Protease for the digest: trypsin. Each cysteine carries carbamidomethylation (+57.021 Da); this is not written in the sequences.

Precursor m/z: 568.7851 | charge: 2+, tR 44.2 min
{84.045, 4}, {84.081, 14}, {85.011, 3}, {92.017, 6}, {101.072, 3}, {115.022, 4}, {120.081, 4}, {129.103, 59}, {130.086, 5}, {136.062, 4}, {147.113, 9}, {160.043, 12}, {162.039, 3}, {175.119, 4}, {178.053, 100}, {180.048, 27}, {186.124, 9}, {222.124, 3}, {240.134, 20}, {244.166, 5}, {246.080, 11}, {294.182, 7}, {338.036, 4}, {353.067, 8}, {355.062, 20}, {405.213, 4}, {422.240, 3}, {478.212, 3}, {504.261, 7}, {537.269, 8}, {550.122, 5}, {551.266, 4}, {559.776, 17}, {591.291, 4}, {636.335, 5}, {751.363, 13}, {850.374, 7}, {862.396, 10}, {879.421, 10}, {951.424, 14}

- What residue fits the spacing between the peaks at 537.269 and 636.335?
  The distance between the peaks is 99.066, which fits the residue mass of valine (V), 99.068.

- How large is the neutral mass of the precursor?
  Using (m/z − 1.00728) × 2, the mass is 1135.556 Da.

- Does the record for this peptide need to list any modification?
  None.

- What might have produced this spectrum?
  * EKQDVDQFK, probability 0.99

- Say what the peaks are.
  129.103 -> y1-H2O | 240.134 -> b2-H2O | 559.776 -> p-H2O(2+) | 84.081 -> imm. K-NH3 | 751.363 -> y6 | 879.421 -> y7 | 862.396 -> y7-NH3 | 147.113 -> y1 | 537.269 -> y4 | 294.182 -> y2 | 504.261 -> y8(2+) | 636.335 -> y5 | 130.086 -> y1-NH3 | 405.213 -> y3-NH3 | 120.081 -> imm. F | 84.045 -> imm. E-H2O | 101.072 -> imm. Q | 422.240 -> y3